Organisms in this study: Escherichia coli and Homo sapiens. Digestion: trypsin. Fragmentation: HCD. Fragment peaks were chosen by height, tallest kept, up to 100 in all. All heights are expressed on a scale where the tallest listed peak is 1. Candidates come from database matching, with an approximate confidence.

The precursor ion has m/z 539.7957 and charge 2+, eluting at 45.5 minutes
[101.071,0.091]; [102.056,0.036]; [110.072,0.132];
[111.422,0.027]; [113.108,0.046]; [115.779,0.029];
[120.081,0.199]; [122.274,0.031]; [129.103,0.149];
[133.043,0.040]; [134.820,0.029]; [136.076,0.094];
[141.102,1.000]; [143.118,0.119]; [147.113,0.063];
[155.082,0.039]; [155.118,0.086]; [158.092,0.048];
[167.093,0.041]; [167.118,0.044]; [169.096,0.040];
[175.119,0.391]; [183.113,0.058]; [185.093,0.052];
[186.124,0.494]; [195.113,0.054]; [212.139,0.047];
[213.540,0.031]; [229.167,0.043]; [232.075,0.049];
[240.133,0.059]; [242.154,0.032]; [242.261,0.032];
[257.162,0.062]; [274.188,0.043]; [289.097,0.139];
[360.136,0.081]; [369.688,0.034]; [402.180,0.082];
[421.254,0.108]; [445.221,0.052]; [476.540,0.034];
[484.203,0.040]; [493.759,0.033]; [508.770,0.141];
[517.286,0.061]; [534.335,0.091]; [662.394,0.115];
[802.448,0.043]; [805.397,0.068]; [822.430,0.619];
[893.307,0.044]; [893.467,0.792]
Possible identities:
- K[+57.0215]AC[+57.0215]QIFVR	50%
- [+57.0215]-KAC[+57.0215]QIFVR	40%
Too few site-determining ions to place the modification firmly.
Organism: Homo sapiens
Explained peaks (first sequence): 101.071 imm(Q) | 120.081 imm(F) | 133.043 imm(C(cam)) | 158.092 y1-NH3 | 175.119 y1 | 229.167 a2 | 232.075 internal AC[+57.0215] | 240.133 b2-NH3 | 257.162 b2 | 274.188 y2 | 289.097 internal C[+57.0215]Q | 360.136 internal AC[+57.0215]Q | 402.180 internal C[+57.0215]QI | 421.254 y3 | 534.335 y4 | 662.394 y5 | 805.397 b6 | 822.430 y6 | 893.467 y7